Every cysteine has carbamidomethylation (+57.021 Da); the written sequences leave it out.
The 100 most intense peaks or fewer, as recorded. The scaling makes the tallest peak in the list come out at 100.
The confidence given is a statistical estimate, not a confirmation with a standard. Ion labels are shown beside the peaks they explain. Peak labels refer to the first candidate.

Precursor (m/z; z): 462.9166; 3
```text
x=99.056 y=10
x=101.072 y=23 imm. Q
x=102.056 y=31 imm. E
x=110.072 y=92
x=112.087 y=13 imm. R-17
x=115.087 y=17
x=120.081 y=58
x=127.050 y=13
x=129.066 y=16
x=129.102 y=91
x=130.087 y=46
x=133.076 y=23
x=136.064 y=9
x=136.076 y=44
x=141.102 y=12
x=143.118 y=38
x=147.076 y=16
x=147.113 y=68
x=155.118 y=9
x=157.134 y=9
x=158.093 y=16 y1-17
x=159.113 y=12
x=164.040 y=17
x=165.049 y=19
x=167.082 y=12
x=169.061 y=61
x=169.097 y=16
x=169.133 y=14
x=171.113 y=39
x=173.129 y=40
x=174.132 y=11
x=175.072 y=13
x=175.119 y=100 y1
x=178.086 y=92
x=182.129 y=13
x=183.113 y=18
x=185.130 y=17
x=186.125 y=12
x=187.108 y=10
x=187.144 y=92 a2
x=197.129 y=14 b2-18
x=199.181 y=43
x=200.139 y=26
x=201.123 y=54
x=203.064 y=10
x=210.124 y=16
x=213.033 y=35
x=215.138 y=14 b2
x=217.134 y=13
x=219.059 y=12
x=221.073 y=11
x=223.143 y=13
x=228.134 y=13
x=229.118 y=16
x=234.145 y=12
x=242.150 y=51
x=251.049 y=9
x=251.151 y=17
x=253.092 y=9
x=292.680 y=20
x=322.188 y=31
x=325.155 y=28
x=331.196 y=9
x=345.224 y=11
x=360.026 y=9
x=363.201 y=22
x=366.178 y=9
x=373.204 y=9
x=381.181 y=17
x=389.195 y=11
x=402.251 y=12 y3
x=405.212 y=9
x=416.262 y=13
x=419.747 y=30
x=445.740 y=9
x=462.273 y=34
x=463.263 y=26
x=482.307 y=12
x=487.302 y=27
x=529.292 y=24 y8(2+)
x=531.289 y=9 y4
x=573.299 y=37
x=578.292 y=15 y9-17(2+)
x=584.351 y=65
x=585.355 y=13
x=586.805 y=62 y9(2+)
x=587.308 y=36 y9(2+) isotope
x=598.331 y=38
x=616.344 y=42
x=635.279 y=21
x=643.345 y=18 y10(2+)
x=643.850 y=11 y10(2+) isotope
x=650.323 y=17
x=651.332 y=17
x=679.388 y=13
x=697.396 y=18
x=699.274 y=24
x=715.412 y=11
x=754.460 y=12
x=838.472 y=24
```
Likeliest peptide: TIDRLEQEVQR (0.95)
Mods: none | Cleavages seen: 6 of 10 | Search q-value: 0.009 | Protein's organism: Caenorhabditis elegans

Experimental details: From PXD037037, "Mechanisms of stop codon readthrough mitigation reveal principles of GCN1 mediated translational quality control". The study's record names Caenorhabditis elegans and Homo sapiens. For digestion, trypsin was used. Mass spectrometer: Q Exactive HF. Fragmentation method: HCD.